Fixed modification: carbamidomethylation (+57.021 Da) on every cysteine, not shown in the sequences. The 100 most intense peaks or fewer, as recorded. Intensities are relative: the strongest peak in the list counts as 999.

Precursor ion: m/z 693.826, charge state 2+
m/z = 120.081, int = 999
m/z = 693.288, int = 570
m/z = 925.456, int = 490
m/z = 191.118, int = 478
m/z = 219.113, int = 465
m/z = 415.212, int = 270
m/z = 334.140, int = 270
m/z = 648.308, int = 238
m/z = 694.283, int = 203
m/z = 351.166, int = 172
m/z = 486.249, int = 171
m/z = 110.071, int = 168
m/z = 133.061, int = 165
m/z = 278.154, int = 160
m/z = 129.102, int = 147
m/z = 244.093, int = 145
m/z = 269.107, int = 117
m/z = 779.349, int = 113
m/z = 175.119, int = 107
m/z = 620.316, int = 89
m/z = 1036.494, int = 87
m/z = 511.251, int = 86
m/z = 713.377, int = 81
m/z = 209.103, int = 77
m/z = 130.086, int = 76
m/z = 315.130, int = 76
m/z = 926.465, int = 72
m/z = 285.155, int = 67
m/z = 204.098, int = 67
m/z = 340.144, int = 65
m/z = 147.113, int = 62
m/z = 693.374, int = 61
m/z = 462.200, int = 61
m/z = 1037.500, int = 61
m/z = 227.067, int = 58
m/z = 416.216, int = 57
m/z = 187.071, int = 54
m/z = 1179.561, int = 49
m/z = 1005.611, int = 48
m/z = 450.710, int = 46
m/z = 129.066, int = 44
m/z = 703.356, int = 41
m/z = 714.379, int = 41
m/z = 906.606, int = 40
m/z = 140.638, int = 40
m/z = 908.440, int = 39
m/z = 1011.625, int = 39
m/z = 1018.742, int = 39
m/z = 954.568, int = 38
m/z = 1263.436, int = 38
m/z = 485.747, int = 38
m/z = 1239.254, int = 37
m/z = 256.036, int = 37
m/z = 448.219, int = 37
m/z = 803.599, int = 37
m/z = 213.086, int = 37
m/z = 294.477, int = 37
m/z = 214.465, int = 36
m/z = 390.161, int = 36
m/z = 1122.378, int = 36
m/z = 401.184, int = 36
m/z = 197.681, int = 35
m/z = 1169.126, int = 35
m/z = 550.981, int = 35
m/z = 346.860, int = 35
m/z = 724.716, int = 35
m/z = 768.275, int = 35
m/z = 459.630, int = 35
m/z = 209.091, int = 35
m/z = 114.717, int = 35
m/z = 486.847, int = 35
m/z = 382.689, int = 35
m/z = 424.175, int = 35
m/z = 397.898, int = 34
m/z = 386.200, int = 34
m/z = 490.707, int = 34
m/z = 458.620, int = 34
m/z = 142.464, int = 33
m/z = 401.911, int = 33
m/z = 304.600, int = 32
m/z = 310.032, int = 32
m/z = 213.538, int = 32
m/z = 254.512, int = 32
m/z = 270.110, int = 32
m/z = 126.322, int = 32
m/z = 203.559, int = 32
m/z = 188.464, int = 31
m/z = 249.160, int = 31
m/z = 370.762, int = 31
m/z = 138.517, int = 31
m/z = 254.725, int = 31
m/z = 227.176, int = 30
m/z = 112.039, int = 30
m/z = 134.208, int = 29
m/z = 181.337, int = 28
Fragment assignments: 147.113 is y_1, 278.154 is y_2, 415.212 is y_3, 486.249 is y_4, 713.377 is y_6, 925.456 is y_8, 219.113 is b_2, 334.140 is b_3, 462.200 is b_4, 129.102 is y_1-H2O, 130.086 is y_1-NH3, 1036.494 is y_9-NH3, 191.118 is a_2, 187.071 is int. AD, 209.103 is int. AH, 213.086 is int. PD, 244.093 is int. DQ, 269.107 is int. HM, 315.130 is int. ADQ, 340.144 is int. AHM, 511.251 is int. PDNIA, 648.308 is int. PDNIAH, 110.071 is Imm-H, 120.081 is Imm-F, 270.110 is int. HM isotope, 416.216 is y_3 isotope, 714.379 is y_6 isotope, 926.465 is y_8 isotope, 1037.500 is y_9-NH3 isotope
Assignment: FADQPDNIAHMK, 0.99
Share of listed intensity explained: 59%; Backbone bonds with an ion: 8 of 11; Residues the ladder does not order: F1-A2, P5-D6, N7-I8

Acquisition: The sample was sourced from Homo sapiens. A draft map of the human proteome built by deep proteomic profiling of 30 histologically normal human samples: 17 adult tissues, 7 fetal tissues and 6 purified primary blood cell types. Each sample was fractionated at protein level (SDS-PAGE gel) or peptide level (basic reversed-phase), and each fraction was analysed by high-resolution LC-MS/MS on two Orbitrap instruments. Recorded for this sample: clinical group: histologically normal; time: adult; material: liver; extract: basic reversed-phase peptide fractionation; method: basic reversed-phase fractionation, LTQ Orbitrap Elite; fraction: 13. Fragmentation mode: HCD.